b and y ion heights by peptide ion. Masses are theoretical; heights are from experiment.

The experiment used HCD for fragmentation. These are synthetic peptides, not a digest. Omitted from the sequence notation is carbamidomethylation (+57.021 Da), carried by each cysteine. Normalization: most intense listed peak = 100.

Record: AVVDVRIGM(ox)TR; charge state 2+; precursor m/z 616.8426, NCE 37
171.113   59 "b2"; 175.119   66 "y1"; 270.181   6 "b3"; 276.167   19 "y2"
375.208   6 "y6^2+"; 385.208   16 "b4"; 424.742   100 "y7^2+"; 480.223   9 "y4"
593.308   16 "y5"; 640.378   16 "b6"; 957.519   3 "b9"

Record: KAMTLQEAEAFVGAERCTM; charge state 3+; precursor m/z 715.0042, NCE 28
150.058   10 "y1"; 251.106   5 "y2"; 401.710   2 "b7^2+"; 411.137   2 "y3"
412.673   2 "y7^2+"; 437.229   4 "b8^2+"; 462.207   10 "y8^2+"; 501.750   14 "b9^2+"
535.742   2 "y9^2+"; 537.268   18 "b10^2+"; 545.312   4 "b5"; 567.238   7 "y4"
610.803   6 "b11^2+"; 660.337   2 "b12^2+"; 673.370   4 "b6"; 767.317   15 "y6"
802.413   5 "b7"; 824.339   100 "y7"; 866.938   5 "b16^2+"; 873.450   13 "b8"
923.407   28 "y8"; 946.953   5 "b17^2+"; 997.477   7 "b18^2+"; 1002.492   12 "b9"
1070.476   8 "y9"; 1073.530   34 "b10"; 1141.513   3 "y10"; 1220.598   19 "b11"

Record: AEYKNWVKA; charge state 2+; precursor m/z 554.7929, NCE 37
201.087   48 "b2"; 218.150   100 "y2"; 317.218   10 "y3"; 364.150   7 "b3"
373.221   5 "y6^2+"; 454.753   11 "y7^2+"; 492.245   7 "b4"; 503.298   10 "y4"
510.269   6 "b8^2+"; 519.274   7 "y8^2+"; 606.288   25 "b5"; 617.341   18 "y5"
745.436   17 "y6"; 792.367   36 "b6"; 891.436   9 "b7"; 908.499   17 "y7"
1037.542   3 "y8"

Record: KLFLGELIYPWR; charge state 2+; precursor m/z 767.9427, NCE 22
175.119   11 "y1"; 242.186   30 "b2"; 389.255   27 "b3"; 458.251   88 "y3"
502.339   70 "b4"; 559.360   8 "b5"; 621.314   100 "y4"; 647.353   8 "y10^2+"
688.403   21 "b6"; 734.398   50 "y5"; 801.487   36 "b7"; 847.482   33 "y6"
914.571   90 "b8"; 976.525   22 "y7"; 1033.547   93 "y8"; 1077.634   57 "b9"
1146.631   36 "y9"; 1293.699   55 "y10"; 1360.766   8 "b11"; 1406.783   40 "y11"

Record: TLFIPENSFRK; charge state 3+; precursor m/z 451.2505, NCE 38
147.113   5 "y1"; 215.139   25 "b2"; 303.214   3 "y2"; 326.182   2 "y5^2+"
362.207   5 "b3"; 390.704   2 "y6^2+"; 439.230   41 "y7^2+"; 450.282   6 "y3"
495.772   1 "y8^2+"; 537.314   15 "y4"; 651.357   62 "y5"; 780.400   59 "y6"
877.453   100 "y7"; 990.537   1 "y8"

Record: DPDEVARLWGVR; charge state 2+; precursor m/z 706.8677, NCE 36
175.119   11 "y1"; 213.087   5 "b2"; 328.114   3 "b3"; 331.209   2 "y3"
457.157   3 "b4"; 478.793   6 "y8^2+"; 517.288   4 "y4"; 543.314   28 "y9^2+"
600.828   3 "y10^2+"; 630.372   5 "y5"; 649.354   100 "y11^2+"; 1139.548   1 "b10"

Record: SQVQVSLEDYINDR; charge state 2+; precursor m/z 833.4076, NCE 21
175.119   4 "y1"; 216.098   60 "b2"; 290.146   4 "y2"; 315.166   38 "b3"
404.189   21 "y3"; 443.225   34 "b4"; 517.273   12 "y4"; 542.293   56 "b5"
612.299   3 "y10^2+"; 629.325   11 "b6"; 676.328   11 "y11^2+"; 680.336   12 "y5"
725.862   27 "y12^2+"; 742.409   8 "b7"; 789.892   1 "y13^2+"; 795.363   22 "y6"
871.452   7 "b8"; 924.406   36 "y7"; 986.479   3 "b9"; 1037.490   21 "y8"
1124.522   100 "y9"; 1149.542   4 "b10"; 1223.590   40 "y10"; 1262.626   4 "b11"
1351.649   26 "y11"; 1450.717   14 "y12"

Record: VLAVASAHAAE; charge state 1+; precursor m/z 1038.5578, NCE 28
213.160   4 "b2"; 284.197   9 "b3"; 383.265   6 "b4"; 427.194   74 "y4"
454.302   7 "b5"; 498.231   20 "y5"; 541.334   6 "b6"; 585.263   26 "y6"
612.372   15 "b7"; 656.300   23 "y7"; 749.430   73 "b8"; 755.368   9 "y8"
820.468   100 "b9"; 826.405   11 "y9"; 891.505   57 "b10"

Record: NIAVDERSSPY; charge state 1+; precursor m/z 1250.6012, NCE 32
228.134   8 "b2"; 279.134   10 "y2"; 299.171   15 "b3"; 366.166   2 "y3"
398.240   4 "b4"; 513.267   2 "b5"; 609.299   16 "y5"; 738.342   100 "y6"
798.410   11 "b7"; 853.369   4 "y7"; 885.442   4 "b8"; 972.474   8 "b9"
1023.474   3 "y9"; 1069.527   2 "b10"; 1136.558   2 "y10"